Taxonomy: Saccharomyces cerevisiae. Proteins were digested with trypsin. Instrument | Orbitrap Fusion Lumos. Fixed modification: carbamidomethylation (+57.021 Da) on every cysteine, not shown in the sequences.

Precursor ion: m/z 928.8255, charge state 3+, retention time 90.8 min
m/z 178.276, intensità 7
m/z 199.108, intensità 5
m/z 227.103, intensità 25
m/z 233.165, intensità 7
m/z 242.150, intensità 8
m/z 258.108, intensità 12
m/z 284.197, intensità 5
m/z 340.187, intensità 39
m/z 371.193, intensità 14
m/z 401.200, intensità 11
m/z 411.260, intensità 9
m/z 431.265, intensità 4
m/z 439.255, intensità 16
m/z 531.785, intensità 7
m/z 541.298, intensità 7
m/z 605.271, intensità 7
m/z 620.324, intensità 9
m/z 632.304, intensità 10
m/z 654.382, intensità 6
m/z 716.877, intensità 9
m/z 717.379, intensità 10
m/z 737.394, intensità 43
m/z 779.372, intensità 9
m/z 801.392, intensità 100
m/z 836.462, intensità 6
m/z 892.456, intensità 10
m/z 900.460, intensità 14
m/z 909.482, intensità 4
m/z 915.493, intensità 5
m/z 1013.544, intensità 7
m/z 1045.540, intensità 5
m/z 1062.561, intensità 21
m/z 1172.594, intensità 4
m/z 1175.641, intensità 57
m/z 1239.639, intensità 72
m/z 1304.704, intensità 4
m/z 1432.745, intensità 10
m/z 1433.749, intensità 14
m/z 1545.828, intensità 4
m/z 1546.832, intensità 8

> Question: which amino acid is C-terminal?
Arginine (R).

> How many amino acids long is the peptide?
A total of 23 residues.

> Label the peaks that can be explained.
- y5, 605.271
- y7 +PV, 801.392
- y7 2+, 401.200
- y8 +V, 900.460
- y9 +L, 1013.544
- y11 +PE, 1239.639
- y11 2+, 620.324
- b5, 632.304
- b6 +F, 779.372
- b7 +L, 892.456
- b8 +K(+42.01), 1062.561
- b8 2+, 531.785
- b9 +L, 1175.641
- b11 +QE, 1432.745
- b11 2+, 716.877
- b12 +I, 1545.828
- y7-CH4SO, 737.394
- y8-CH4SO, 836.462
- b8-NH3, 1045.540
- a2, 233.165
- PE-CO internal, 199.108
- PE internal, 227.103
- LQ internal, 242.150
- QE internal, 258.108
- LK(+42.01) internal, 284.197
- EIP internal, 340.187
- LQE internal, 371.193
- FLK(+42.01) internal, 431.265
- PELV internal, 439.255
- K(+42.01)LQE internal, 541.298
- b11 2+ 13C, 717.379
- b11 13C, 1433.749
- b12 13C, 1546.832

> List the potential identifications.
FIDQQFLK(+42.01)LQEIPELVPVGEM(+15.99)PR
Match confidence: strong, 90%
Alternative assignments: nothing close

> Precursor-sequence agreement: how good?
The error is -0.8 ppm, given a calculated m/z of 928.8262.

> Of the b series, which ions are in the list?
b5, b6, b7, b8, b9, b11 and b12.

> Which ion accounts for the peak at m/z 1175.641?
The identity of the m/z 1175.641 peak is b9: the first 9 residues (FIDQQFLKL), charge 1+.

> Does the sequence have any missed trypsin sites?
Zero.